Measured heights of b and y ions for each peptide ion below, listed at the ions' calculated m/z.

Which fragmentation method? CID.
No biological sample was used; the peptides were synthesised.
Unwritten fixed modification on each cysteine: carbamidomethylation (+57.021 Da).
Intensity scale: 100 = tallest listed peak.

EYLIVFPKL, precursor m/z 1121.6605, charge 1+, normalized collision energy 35
357.250 [41] = y3+, 406.197 [22] = b3+, 504.318 [100] = y4+, 519.281 [24] = b4+, 603.386 [44] = y5+, 618.350 [44] = b5+,
716.471 [22] = y6+, 765.418 [64] = b6+, 829.555 [13] = y7+, 862.471 [7] = b7+, 990.566 [13] = b8+, 992.618 [15] = y8+

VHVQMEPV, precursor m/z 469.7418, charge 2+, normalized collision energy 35
215.139 [59] = y2+, 237.135 [3] = b2+, 298.155 [3] = b5++, 336.203 [3] = b3+, 344.182 [4] = y3+, 362.676 [2] = b6++,
411.202 [21] = b7++, 420.208 [2] = y7++, 464.262 [1] = b4+, 475.222 [1] = y4+, 595.302 [10] = b5+, 603.281 [3] = y5+,
702.349 [1] = y6+, 724.345 [100] = b6+, 821.397 [1] = b7+, 839.408 [1] = y7+

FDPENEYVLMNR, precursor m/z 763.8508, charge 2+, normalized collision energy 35
263.103 [1] = b2+, 289.162 [2] = y2+, 360.155 [1] = b3+, 398.213 [1] = y6++, 420.202 [5] = y3+, 489.198 [1] = b4+,
533.286 [11] = y4+, 584.277 [1] = y9++, 603.241 [1] = b5+, 632.803 [100] = y10++, 690.317 [2] = y11++, 732.284 [5] = b6+,
795.418 [7] = y6+, 895.347 [2] = b7+, 924.461 [2] = y7+, 994.415 [6] = b8+, 1038.504 [5] = y8+, 1107.499 [3] = b9+,
1167.546 [1] = y9+, 1238.540 [2] = b10+, 1264.599 [3] = y10+, 1352.583 [1] = b11+, 1379.626 [1] = y11+

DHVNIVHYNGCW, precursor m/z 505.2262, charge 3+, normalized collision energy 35
205.097 [19] = y1+, 253.093 [1] = b2+, 290.148 [1] = b5++, 339.682 [1] = b6++, 352.162 [1] = b3+, 365.128 [2] = y2+,
408.212 [1] = b7++, 422.149 [1] = y3+, 466.204 [1] = b4+, 489.743 [8] = b8++, 536.192 [1] = y4+, 546.765 [2] = b9++,
575.275 [5] = b10++, 579.289 [1] = b5+, 581.759 [1] = y9++, 631.293 [1] = y10++, 655.291 [100] = b11++, 678.357 [1] = b6+,
699.255 [1] = y5+, 815.416 [1] = b7+, 836.314 [1] = y6+, 935.383 [1] = y7+, 978.479 [1] = b8+, 1048.467 [1] = y8+,
1092.522 [1] = b9+, 1149.544 [1] = b10+

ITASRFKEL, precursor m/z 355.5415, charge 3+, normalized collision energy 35
132.102 [1] = y1+, 195.123 [1] = y3++, 215.139 [9] = b2+, 261.145 [1] = y2+, 265.158 [1] = b5++, 286.176 [1] = b3+,
346.708 [1] = y5++, 373.208 [1] = b4+, 389.239 [1] = y3+, 390.224 [2] = y6++, 402.740 [1] = b7++, 425.743 [78] = y7++,
467.261 [3] = b8++, 476.267 [100] = y8++, 529.309 [1] = b5+, 536.308 [1] = y4+, 676.378 [1] = b6+, 692.409 [1] = y5+,
779.441 [1] = y6+, 850.478 [1] = y7+

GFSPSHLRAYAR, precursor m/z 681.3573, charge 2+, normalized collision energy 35
205.097 [5] = b2+, 246.156 [6] = y2+, 292.129 [9] = b3+, 307.140 [2] = b6++, 375.224 [5] = y6++, 389.182 [2] = b4+,
409.219 [11] = y3+, 441.733 [4] = b8++, 443.754 [20] = y7++, 476.214 [4] = b5+, 477.251 [11] = b9++, 480.257 [44] = y4+,
487.270 [4] = y8++, 535.796 [57] = y9++, 558.783 [100] = b10++, 579.312 [30] = y10++, 594.301 [38] = b11++, 613.273 [13] = b6+,
636.358 [23] = y5+, 652.847 [17] = y11++, 726.357 [15] = b7+, 749.442 [12] = y6+, 882.458 [20] = b8+, 886.501 [6] = y7+,
953.495 [9] = b9+, 973.533 [4] = y8+, 1070.585 [6] = y9+, 1116.558 [20] = b10+, 1157.617 [2] = y10+, 1187.596 [55] = b11+

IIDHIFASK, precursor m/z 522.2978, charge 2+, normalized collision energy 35
147.113 [1] = y1+, 226.629 [1] = y4++, 227.175 [12] = b2+, 234.145 [5] = y2+, 240.134 [1] = b4++, 283.171 [1] = y5++,
296.676 [1] = b5++, 305.182 [7] = y3+, 342.202 [7] = b3+, 351.700 [12] = y6++, 370.211 [1] = b6++, 405.729 [1] = b7++,
409.214 [52] = y7++, 452.250 [21] = y4+, 465.756 [42] = y8++, 479.261 [9] = b4+, 565.334 [18] = y5+, 592.345 [11] = b5+,
702.393 [23] = y6+, 739.414 [6] = b6+, 810.451 [8] = b7+, 817.420 [100] = y7+, 897.483 [6] = b8+, 930.504 [8] = y8+

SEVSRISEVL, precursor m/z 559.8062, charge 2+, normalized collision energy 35
217.082 [7] = b2+, 231.170 [12] = y2+, 280.145 [1] = b5++, 316.150 [6] = b3+, 336.687 [1] = b6++, 358.719 [1] = y6++,
360.213 [4] = y3+, 380.203 [1] = b7++, 402.235 [1] = y7++, 403.182 [1] = b4+, 444.725 [13] = b8++, 447.245 [7] = y4+,
451.769 [5] = y8++, 494.259 [100] = b9++, 516.290 [2] = y9++, 559.283 [1] = b5+, 672.367 [13] = b6+, 716.430 [2] = y6+,
759.400 [12] = b7+, 803.462 [8] = y7+, 888.442 [41] = b8+, 902.531 [9] = y8+, 987.511 [19] = b9+, 1031.573 [1] = y9+

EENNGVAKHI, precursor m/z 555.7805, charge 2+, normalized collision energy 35
259.092 [4] = b2+, 269.161 [36] = y2+, 369.716 [2] = y7++, 373.135 [1] = b3+, 397.256 [9] = y3+, 426.738 [35] = y8++,
487.178 [6] = b4+, 490.233 [100] = b9++, 491.259 [36] = y9++, 544.200 [5] = b5+, 567.361 [5] = y5+, 624.383 [16] = y6+,
714.305 [2] = b7+, 738.426 [5] = y7+, 852.469 [6] = y8+, 979.459 [2] = b9+, 981.511 [2] = y9+

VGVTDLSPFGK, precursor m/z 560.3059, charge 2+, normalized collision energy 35
204.134 [3] = y2+, 256.166 [11] = b3+, 268.147 [1] = y5++, 351.203 [3] = y3+, 357.213 [9] = b4+, 382.203 [1] = y7++,
432.727 [2] = y8++, 448.255 [35] = y4+, 472.240 [17] = b5+, 482.261 [26] = y9++, 510.772 [3] = y10++, 535.287 [53] = y5+,
585.324 [16] = b6+, 648.372 [34] = y6+, 672.356 [11] = b7+, 763.398 [52] = y7+, 769.409 [1] = b8+, 864.446 [100] = y8+,
916.477 [6] = b9+, 963.515 [12] = y9+, 973.499 [2] = b10+, 1020.536 [14] = y10+